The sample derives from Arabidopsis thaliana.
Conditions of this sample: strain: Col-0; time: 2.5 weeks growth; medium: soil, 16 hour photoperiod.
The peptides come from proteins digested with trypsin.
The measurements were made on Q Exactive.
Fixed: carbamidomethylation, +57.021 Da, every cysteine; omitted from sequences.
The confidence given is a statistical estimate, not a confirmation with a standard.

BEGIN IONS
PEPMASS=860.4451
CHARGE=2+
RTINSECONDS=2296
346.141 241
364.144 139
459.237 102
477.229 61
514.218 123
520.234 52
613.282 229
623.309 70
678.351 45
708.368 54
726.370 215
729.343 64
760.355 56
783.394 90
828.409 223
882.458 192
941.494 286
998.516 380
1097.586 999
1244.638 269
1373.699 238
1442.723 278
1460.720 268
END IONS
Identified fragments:
514.218: int(PETGE)
613.282: int(PETGEV)
623.309: y5
678.351: b13-H2O²⁺
729.343: b7
828.409: b8
941.494: b9
998.516: b10
1097.586: b11
1244.638: b12
1373.699: b13
1442.723: b14-H2O
1460.720: b14
Best hit: SKPETGEVIGVFESLQ, probability 99%
Chemical formula: C76H122N18O27
Matched intensity: 74%
Bonds covered: 8 of 15
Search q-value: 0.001
Specificity: one end was not made by the enzyme